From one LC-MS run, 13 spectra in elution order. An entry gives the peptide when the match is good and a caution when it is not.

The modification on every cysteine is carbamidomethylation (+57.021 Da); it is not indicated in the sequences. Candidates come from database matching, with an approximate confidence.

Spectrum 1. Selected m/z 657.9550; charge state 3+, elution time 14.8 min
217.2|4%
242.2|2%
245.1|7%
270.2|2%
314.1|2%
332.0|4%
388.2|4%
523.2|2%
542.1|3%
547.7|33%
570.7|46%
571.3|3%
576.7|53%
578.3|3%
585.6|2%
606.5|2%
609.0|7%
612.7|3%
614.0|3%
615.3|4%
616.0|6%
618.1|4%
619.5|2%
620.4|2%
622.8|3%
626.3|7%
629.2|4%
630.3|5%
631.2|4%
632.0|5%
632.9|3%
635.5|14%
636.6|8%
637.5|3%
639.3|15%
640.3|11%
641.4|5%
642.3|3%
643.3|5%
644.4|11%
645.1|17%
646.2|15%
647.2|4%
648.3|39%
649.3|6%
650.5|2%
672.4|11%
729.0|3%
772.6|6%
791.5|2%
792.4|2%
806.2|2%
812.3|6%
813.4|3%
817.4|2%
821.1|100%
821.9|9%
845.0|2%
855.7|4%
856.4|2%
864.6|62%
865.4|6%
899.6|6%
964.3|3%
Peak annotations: 245.1 b2, 314.1 b3-H2O, 332.0 b3, 547.7 y14^3, 576.7 y15^3, 578.3 b10^2, 615.3 y10^2, 629.2 b6, 672.4 y11^2, 729.0 y12^2, 772.6 y13^2, 817.4 y7, 821.1 y14^2, 864.6 y15^2, 964.3 y8
Potential peptides:
  DESPSINHQM(+15.99)AQEDAQR: firm
PTMs: oxidation on M10
Elemental formula: C77H122N26O33S
Precursor mass error: +2.2 ppm
Backbone bonds with an ion: 8 of 16

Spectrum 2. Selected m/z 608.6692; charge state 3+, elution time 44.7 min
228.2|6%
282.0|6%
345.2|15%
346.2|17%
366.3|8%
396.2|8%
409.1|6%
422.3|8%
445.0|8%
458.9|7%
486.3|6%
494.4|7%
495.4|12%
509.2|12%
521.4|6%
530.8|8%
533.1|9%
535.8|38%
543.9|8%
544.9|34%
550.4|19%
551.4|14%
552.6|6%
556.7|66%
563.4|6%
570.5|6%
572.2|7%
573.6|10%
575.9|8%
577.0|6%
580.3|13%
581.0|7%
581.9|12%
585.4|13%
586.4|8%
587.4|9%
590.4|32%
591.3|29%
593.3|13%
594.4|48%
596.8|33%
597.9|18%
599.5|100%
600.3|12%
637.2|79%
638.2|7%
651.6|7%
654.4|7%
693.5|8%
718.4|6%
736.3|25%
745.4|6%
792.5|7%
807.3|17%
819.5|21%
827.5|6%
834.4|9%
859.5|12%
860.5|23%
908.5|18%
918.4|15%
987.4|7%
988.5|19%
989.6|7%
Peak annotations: 458.9 b10^2, 495.4 b5, 509.2 b11^2, 535.8 b12-H2O^2, 543.9 y10-H2O^2, 544.9 b12^2, 556.7 y16^3, 575.9 y17^3, 585.4 b13-H2O^2, 594.4 b13^2, 637.2 y5, 638.2 y5 isotope, 718.4 y6-H2O, 736.3 y6, 807.3 y7, 834.4 y16^2, 908.5 y8
Potential peptides:
  VGPIKPAGPVTAVPYDDK: firm
PTMs: none
Elemental formula: C84H134N20O25
Precursor mass error: +1.6 ppm
Backbone bonds with an ion: 7 of 17

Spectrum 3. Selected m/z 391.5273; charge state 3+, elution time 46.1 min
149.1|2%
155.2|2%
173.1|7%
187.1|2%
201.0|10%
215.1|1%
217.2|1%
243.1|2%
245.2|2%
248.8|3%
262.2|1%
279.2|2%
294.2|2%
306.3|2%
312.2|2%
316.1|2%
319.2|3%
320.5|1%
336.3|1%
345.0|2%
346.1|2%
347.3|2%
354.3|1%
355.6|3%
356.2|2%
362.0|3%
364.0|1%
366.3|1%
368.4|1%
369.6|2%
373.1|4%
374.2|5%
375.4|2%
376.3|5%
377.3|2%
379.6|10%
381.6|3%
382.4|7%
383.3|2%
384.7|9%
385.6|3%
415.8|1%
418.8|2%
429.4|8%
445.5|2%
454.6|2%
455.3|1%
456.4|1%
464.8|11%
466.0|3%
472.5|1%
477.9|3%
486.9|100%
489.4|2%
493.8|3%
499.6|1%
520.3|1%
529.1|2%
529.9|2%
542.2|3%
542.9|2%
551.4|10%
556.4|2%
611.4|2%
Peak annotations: 173.1 a2, 201.0 b2, 429.4 y7^2, 486.9 y8^2, 551.4 y9^2, 611.4 y5
Potential peptides:
  AEDFVDALHR: firm
PTMs: none
Elemental formula: C51H77N15O17
Precursor mass error: -1.8 ppm
Backbone bonds with an ion: 4 of 9

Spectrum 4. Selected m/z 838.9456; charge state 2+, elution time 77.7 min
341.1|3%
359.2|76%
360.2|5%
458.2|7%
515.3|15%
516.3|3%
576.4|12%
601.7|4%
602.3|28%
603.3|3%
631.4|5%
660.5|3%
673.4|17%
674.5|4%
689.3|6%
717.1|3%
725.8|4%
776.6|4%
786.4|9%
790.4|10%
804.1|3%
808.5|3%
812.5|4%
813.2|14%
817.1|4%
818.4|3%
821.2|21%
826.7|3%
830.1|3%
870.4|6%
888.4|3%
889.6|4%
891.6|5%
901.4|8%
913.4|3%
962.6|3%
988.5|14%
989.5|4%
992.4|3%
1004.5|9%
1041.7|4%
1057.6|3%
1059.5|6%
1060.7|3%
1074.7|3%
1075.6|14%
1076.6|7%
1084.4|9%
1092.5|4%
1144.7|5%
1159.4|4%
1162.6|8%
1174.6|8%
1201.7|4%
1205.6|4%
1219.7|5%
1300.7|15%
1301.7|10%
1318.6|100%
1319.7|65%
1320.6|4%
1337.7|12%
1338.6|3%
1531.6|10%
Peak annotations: -
Potential peptides: no confident match

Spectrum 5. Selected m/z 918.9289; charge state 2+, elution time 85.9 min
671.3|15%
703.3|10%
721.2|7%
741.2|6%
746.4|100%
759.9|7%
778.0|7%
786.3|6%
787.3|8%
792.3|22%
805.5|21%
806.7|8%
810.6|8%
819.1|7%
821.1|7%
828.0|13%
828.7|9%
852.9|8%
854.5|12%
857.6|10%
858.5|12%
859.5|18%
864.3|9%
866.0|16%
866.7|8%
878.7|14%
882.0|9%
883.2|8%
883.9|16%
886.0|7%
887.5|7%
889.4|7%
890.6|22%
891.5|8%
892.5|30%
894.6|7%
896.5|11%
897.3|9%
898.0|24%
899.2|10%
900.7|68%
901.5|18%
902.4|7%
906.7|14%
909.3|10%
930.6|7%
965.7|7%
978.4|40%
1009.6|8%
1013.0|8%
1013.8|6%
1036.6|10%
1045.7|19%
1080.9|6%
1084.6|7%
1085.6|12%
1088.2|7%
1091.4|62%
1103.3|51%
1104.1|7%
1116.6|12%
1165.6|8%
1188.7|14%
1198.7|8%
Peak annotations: 703.3 b6-H2O, 746.4 y7, 792.3 b7, 854.5 y16^2, 859.5 y8, 889.4 b8-H2O, 930.6 y9, 978.4 b9, 1045.7 y10, 1091.4 b10, 1116.6 y11
Potential peptides:
  (+42.01)-SDEFSLADALPEQSSAK: good
PTMs: acetylation on the N-terminus
Elemental formula: C78H121N19O32
Precursor mass error: +0.4 ppm
Backbone bonds with an ion: 6 of 16

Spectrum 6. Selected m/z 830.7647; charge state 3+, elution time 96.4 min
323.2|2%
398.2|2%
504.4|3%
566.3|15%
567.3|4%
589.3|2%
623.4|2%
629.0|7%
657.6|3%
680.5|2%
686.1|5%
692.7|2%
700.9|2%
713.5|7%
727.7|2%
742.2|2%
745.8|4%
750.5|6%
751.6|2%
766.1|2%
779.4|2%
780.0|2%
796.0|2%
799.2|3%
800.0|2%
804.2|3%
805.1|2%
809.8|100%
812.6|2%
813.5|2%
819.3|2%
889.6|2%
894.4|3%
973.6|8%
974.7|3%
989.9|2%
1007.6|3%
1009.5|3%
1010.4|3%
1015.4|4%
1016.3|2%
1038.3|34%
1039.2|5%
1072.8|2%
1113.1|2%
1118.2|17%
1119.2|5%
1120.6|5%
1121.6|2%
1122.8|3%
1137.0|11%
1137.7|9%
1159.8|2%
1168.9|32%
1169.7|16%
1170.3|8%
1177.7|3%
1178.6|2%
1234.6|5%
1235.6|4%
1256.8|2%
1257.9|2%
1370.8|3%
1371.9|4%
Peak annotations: 799.2 y13^2, 894.4 b8
Potential peptides:
  GFNLCAACLLHILWTFTLSPR: good
PTMs: only the fixed ones
Elemental formula: C115H176N30O28S2
Precursor mass error: +0.4 ppm
Backbone bonds with an ion: 1 of 20

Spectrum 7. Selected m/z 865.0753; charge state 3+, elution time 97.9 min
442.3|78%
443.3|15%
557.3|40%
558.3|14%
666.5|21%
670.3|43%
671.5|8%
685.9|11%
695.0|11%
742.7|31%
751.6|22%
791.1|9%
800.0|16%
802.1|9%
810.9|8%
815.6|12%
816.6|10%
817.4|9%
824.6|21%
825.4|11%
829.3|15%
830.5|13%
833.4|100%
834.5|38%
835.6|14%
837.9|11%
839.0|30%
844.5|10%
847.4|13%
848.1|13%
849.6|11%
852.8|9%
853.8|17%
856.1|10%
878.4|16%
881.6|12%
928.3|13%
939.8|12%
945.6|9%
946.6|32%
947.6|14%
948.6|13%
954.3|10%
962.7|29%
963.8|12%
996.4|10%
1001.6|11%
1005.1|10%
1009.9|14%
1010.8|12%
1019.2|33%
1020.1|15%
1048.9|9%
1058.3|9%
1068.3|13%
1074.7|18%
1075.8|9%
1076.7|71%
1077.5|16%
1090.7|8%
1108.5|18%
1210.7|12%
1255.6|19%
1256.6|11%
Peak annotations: 442.3 y4, 443.3 y4 isotope, 557.3 y5, 558.3 y5 isotope, 670.3 y6, 671.5 y6 isotope, 800.0 y13^2, 824.6 b13^2, 833.4 y7, 834.5 y7 isotope, 946.6 y8, 947.6 y8 isotope, 962.7 b15^2, 1019.2 b16^2, 1074.7 y9, 1075.8 y9 isotope, 1076.7 b17^2, 1108.5 b9, 1255.6 b10, 1256.6 b10 isotope
Potential peptides:
  YKDDDDDQLFYTQLYLDPGLR: good
PTMs: none
Elemental formula: C117H169N27O40
Precursor mass error: +0.8 ppm
Backbone bonds with an ion: 9 of 20

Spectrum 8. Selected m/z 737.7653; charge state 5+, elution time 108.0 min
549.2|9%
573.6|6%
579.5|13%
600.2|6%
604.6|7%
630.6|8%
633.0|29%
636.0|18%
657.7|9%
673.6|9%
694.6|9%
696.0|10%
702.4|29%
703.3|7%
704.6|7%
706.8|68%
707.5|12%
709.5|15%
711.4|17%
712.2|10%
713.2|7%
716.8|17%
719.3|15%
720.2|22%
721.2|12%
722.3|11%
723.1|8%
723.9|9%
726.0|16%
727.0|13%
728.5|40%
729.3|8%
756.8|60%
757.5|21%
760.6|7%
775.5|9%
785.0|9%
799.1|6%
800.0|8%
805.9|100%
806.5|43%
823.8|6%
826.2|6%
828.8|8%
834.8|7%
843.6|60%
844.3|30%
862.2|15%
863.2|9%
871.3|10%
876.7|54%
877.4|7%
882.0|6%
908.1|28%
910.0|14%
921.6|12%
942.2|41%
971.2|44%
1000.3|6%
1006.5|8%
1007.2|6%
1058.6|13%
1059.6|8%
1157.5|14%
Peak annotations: 549.2 b5, 702.4 y18^3, 756.8 y19^3, 805.9 y20^3, 843.6 y21^3, 862.2 b8 or y7, 876.7 y22^3, 942.2 y24^3 or b9-NH3, 1058.6 b10, 1059.6 b10 isotope, 1157.5 b11
Potential peptides:
  YPSSNPESPVVIFYSEIGHEEFSNIHHQLISK: good
PTMs: none
Elemental formula: C168H246N42O52
Precursor mass error: +0.1 ppm
Backbone bonds with an ion: 6 of 31

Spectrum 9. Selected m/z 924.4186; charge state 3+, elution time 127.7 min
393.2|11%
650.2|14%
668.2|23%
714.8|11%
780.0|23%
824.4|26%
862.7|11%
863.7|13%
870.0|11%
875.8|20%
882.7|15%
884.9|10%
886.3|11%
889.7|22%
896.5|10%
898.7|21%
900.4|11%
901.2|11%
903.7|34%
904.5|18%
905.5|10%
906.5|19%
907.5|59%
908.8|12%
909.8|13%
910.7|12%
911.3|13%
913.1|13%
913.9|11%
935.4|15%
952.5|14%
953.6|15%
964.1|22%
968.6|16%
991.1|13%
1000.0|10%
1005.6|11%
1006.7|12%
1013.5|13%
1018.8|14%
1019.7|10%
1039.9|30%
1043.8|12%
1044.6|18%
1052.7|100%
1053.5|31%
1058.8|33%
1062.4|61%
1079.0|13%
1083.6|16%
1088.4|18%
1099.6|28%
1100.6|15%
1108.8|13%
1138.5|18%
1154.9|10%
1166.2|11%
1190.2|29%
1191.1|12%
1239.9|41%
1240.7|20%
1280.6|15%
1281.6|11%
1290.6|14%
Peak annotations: 393.2 y3, 650.2 b6-H2O, 668.2 b6, 824.4 y7, 935.4 b9, 952.5 y8, 1052.7 y18^2, 1088.4 y19^2, 1099.6 y9, 1100.6 y9 isotope, 1190.2 b21^2, 1239.9 b22^2
Potential peptides:
  FDCSSAPGICSDLYVFQSCLAVFK: good
PTMs: only the fixed ones
Elemental formula: C123H183N29O38S3
Precursor mass error: -3.7 ppm
Backbone bonds with an ion: 8 of 23

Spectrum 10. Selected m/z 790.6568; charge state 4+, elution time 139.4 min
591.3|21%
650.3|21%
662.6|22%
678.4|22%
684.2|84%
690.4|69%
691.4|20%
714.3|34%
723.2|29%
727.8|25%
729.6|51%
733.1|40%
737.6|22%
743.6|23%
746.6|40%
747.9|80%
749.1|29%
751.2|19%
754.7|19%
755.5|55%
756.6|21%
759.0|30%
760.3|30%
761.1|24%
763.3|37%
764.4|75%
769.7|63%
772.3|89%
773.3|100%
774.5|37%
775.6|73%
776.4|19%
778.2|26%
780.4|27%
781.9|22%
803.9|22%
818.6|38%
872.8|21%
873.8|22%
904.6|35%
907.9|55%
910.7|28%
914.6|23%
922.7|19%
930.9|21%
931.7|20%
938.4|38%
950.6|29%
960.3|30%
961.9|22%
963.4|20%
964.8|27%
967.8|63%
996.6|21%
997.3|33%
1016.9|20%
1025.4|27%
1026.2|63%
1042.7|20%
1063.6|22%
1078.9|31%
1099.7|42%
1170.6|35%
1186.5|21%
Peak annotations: -
Potential peptides: unassigned

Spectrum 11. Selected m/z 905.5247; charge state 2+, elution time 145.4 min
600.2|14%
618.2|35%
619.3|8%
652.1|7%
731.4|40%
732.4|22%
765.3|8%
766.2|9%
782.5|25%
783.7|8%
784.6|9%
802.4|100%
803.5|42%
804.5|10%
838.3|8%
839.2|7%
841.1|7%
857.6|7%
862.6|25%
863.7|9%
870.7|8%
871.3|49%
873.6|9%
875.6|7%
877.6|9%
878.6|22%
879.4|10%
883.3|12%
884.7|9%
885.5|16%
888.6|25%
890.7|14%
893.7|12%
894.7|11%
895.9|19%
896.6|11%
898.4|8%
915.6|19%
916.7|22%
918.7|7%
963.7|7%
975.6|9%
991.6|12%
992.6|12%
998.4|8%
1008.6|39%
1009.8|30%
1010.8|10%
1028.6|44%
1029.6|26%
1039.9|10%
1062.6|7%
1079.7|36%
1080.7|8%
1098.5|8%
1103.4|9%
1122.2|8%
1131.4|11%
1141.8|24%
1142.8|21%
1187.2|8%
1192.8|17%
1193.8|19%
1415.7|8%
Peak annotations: 618.2 y5, 619.3 y5 isotope, 731.4 y6, 732.4 y6 isotope, 782.5 b7, 783.7 b7 isotope, 802.4 y7, 803.5 y7 isotope, 877.6 b8-H2O, 878.6 b8-NH3, 879.4 b8-NH3 isotope, 915.6 y8, 991.6 b9-NH3, 1008.6 b9, 1009.8 b9 isotope, 1028.6 y9, 1029.6 y9 isotope, 1062.6 b10-NH3, 1079.7 b10, 1080.7 b10 isotope, 1141.8 y10, 1142.8 y10 isotope, 1192.8 b11
Potential peptides:
  VNINDIILIALNTDLR: good
PTMs: none
Elemental formula: C80H140N22O25
Precursor mass error: -0.6 ppm
Backbone bonds with an ion: 6 of 15

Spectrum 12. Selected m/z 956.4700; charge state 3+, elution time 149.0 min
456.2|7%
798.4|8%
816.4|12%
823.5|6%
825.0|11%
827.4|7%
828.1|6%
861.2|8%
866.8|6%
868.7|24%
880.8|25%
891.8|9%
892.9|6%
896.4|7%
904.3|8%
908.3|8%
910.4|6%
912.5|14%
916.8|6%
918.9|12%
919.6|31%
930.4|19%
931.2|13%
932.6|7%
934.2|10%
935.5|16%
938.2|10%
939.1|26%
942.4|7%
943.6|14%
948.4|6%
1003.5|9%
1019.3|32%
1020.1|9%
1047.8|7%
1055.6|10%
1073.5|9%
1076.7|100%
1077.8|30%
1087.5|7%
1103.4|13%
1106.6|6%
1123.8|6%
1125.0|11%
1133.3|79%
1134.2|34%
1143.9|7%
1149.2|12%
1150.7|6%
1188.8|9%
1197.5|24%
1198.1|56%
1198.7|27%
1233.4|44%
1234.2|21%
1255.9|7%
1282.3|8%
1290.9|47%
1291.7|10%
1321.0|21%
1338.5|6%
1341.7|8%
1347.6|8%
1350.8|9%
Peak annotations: 456.2 b5-H2O, 825.0 y14^2, 868.7 y15^2, 918.9 y16^2, 1003.5 a10, 1019.3 y18^2, 1076.7 y19^2, 1106.6 y9-NH3, 1133.3 y20^2, 1188.8 y21-H2O^2, 1198.1 y21^2, 1233.4 y22^2, 1290.9 y23^2
Potential peptides:
  SSLDAEIDSLTSILADLECSSPYKPR: good
PTMs: only the fixed ones
Elemental formula: C122H199N31O46S
Precursor mass error: -0.9 ppm
Backbone bonds with an ion: 9 of 25

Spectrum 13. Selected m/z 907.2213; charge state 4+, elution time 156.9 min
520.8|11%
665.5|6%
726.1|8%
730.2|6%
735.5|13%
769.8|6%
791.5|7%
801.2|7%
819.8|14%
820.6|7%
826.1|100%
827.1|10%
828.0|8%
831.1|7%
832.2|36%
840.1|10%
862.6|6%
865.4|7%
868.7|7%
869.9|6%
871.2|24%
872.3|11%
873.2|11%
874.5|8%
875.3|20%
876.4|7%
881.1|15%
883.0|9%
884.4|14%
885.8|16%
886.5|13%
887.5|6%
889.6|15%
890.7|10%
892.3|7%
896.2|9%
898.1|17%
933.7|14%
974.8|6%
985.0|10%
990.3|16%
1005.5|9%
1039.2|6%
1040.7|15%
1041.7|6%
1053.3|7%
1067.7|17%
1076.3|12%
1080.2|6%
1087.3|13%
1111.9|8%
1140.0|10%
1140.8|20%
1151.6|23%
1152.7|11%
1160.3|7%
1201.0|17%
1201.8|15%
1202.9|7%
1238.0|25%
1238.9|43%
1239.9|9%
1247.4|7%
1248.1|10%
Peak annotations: 826.1 y25^3, 881.1 b18^2, 898.1 y17^2, 933.7 y18^2, 990.3 y19^2, 1040.7 y20^2, 1067.7 y10, 1076.3 y21^2, 1111.9 y22^2, 1140.0 y23^2, 1151.6 b11, 1152.7 b11 isotope, 1238.0 y25^2
Potential peptides:
  KLDALTTGFGFPVGAATLADEVGIDVAQHVAEDLGK: good
PTMs: none
Elemental formula: C162H257N41O53
Precursor mass error: -3.2 ppm
Backbone bonds with an ion: 9 of 35

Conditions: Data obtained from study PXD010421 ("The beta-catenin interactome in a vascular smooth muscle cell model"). This one is from Rattus norvegicus. Sample conditions: strain: A10 (ATCC CRL-1476); material: aortic vascular smooth muscle cells; medium: high glucose DMEM with 10% fetal bovine serum; treatment: rabbit serum control pull-down; extract: immunoprecipitate eluate. The enzyme used for digestion was trypsin. Mass spectrometer LTQ Orbitrap Elite, fragmentation CID. The fragment scans are low resolution (about ±0.5 m/z).